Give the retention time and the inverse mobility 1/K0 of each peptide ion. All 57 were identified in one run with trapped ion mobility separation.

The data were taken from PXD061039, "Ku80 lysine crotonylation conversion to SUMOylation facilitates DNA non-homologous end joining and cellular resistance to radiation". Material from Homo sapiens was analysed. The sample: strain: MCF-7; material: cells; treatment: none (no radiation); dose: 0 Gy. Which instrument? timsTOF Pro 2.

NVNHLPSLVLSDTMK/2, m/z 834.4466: 43.3 min, 1/K0 1.090
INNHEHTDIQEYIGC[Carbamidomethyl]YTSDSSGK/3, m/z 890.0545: 30.7 min, 1/K0 1.000
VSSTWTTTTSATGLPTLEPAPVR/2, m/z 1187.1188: 57.5 min, 1/K0 1.289
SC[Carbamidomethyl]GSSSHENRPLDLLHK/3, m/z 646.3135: 10.1 min, 1/K0 0.889
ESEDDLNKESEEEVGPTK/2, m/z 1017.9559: 11.6 min, 1/K0 1.168
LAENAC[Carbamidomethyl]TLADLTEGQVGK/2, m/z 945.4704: 45.3 min, 1/K0 1.142
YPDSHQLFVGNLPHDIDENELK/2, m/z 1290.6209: 50.6 min, 1/K0 1.319
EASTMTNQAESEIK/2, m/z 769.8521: 15.1 min, 1/K0 1.017
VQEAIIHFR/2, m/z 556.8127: 21.9 min, 1/K0 0.919
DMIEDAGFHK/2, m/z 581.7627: 20.4 min, 1/K0 0.905
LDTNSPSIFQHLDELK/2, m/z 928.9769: 53.8 min, 1/K0 1.156
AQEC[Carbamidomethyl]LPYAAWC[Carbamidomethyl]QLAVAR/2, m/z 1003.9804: 64.8 min, 1/K0 1.188
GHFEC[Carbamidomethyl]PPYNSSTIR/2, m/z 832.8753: 16.2 min, 1/K0 1.028
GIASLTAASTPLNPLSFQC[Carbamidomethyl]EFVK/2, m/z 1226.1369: 79.0 min, 1/K0 1.307
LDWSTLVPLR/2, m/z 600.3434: 72.5 min, 1/K0 0.911
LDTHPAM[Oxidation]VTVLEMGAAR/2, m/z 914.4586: 37.5 min, 1/K0 1.150
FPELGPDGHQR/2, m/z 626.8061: 14.9 min, 1/K0 0.905
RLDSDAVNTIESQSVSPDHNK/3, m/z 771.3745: 23.9 min, 1/K0 1.034
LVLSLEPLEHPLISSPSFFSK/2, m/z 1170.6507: 79.8 min, 1/K0 1.346
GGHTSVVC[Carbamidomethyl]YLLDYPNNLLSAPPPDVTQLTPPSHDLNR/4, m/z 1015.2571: 78.7 min, 1/K0 0.953
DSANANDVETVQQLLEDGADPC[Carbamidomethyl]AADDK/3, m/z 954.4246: 70.0 min, 1/K0 0.997
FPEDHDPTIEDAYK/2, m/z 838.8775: 25.6 min, 1/K0 1.055
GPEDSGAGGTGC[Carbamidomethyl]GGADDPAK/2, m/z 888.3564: 6.4 min, 1/K0 1.060
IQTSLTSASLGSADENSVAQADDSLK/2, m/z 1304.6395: 45.6 min, 1/K0 1.325
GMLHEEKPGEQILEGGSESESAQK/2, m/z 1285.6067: 20.2 min, 1/K0 1.307
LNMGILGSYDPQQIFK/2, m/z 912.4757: 77.7 min, 1/K0 1.140
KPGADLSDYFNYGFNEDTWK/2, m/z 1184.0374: 64.2 min, 1/K0 1.273
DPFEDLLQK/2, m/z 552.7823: 52.6 min, 1/K0 0.874
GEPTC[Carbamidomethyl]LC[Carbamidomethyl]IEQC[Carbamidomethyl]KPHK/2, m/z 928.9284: 10.2 min, 1/K0 1.121
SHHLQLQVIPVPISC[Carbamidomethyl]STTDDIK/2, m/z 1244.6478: 49.1 min, 1/K0 1.305
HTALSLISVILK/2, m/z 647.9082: 67.0 min, 1/K0 0.980
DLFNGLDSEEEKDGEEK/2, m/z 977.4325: 34.1 min, 1/K0 1.175
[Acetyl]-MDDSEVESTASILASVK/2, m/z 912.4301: 78.0 min, 1/K0 1.236
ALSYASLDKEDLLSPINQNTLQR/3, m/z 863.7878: 58.0 min, 1/K0 0.974
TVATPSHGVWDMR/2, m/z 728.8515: 23.3 min, 1/K0 1.041
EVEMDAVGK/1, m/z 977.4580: 10.8 min, 1/K0 1.108
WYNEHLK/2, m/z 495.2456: 7.8 min, 1/K0 0.852
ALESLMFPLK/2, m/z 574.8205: 62.4 min, 1/K0 0.898
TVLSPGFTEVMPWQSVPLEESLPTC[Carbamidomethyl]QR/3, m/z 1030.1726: 81.3 min, 1/K0 1.053
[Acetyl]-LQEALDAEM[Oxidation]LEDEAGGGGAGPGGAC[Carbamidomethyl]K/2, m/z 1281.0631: 30.8 min, 1/K0 1.331
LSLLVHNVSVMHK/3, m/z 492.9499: 28.3 min, 1/K0 0.804
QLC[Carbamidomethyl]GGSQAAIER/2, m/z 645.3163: 8.6 min, 1/K0 0.941
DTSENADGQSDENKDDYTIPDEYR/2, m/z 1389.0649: 26.6 min, 1/K0 1.274
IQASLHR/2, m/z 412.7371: 1.0 min, 1/K0 0.777
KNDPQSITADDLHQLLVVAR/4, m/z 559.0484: 55.7 min, 1/K0 0.826
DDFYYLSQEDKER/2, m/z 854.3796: 28.9 min, 1/K0 1.118
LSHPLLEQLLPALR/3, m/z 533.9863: 67.7 min, 1/K0 0.824
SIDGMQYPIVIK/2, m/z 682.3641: 50.5 min, 1/K0 0.984
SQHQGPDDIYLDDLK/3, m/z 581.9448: 32.1 min, 1/K0 0.820
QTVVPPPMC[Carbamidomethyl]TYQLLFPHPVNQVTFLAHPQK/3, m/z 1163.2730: 76.3 min, 1/K0 1.135
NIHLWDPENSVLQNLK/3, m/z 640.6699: 62.6 min, 1/K0 0.861
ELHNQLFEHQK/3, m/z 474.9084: 7.5 min, 1/K0 0.775
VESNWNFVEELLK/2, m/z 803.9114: 80.4 min, 1/K0 1.068
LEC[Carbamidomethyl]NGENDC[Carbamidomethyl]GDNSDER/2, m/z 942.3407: 5.5 min, 1/K0 1.072
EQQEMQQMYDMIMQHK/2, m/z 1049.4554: 56.5 min, 1/K0 1.191
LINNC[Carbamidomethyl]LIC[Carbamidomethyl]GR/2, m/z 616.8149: 26.0 min, 1/K0 0.931
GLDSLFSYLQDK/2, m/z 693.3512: 74.1 min, 1/K0 1.007